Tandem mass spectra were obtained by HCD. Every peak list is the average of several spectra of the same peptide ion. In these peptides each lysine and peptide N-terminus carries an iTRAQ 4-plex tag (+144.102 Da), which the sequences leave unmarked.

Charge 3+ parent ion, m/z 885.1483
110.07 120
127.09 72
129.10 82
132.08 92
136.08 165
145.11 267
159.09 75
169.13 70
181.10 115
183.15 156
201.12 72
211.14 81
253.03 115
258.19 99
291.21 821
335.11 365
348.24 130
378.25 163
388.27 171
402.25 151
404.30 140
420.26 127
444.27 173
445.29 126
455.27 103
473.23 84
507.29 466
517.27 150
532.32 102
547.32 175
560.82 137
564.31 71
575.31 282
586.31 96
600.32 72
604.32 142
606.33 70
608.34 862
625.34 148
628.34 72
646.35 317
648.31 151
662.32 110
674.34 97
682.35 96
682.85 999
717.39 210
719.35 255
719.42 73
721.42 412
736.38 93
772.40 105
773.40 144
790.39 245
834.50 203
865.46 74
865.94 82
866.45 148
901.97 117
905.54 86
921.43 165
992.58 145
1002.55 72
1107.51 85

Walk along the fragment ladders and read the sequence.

Charge 3+ and m/z 885.1483 put the neutral mass of the precursor at 2652.423 Da.

y ions: C-terminus first, starting mass water plus a proton (19.018):
y1 291.21: +272.19 = K(+144.10)
y2 420.26: +129.05 = E
y3 507.29: +87.03 = S
y4 608.34: +101.05 = T
y5 721.42: +113.08 = L/I
y6 834.50: +113.08 = L/I
y7 905.54: +71.04 = A
y8 992.58: +87.04 = S
From the last y ion to the whole peptide (MH+): 1660.85 = an unread stretch

b series from the N-terminal end, starting value H+ (1.007):
b1 258.19: +257.18 = L/I with the terminal +144.10
b2 444.27: +186.08 = W
b3 575.31: +131.04 = M
b4 646.35: +71.04 = A
b5 717.39: +71.04 = A

The complement of y 992.58 lies 944.47 from b 717.39: an unread stretch

That gives LWMAA<gap 944.47>SALLTSEK; these steps do not settle the rest. L stands for leucine or isoleucine, which have the same mass.

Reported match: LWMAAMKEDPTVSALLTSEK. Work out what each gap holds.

944.47 Da is MK(+144.10)EDPTV, whose residues add up to 944.476.
Whole peptide: calculated 2652.423 Da, measured 2652.423.

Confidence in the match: confident
Assignments: y1 at 291.21; y2 at 420.26; y3 at 507.29; y4 at 608.34; y5 at 721.42; y6 at 834.50; y7 at 905.54; y8 at 992.58; b1 at 258.19; b2 at 444.27; b3 at 575.31; b4 at 646.35; b5 at 717.39; b7^2 at 560.82; b8^2 at 625.34; b9^2 at 682.85; y2-H2O at 402.25; b4-H2O at 628.34; b9-NH3^2 at 674.34; b13-H2O^2 at 865.94; a3 at 547.32; int(TV) at 201.12; int(KED) at 517.27; int(AMKE) at 604.32; int(MKED) at 648.31; imm. W at 159.09; tag ion at 145.11; b13-H2O^2 isotope at 866.45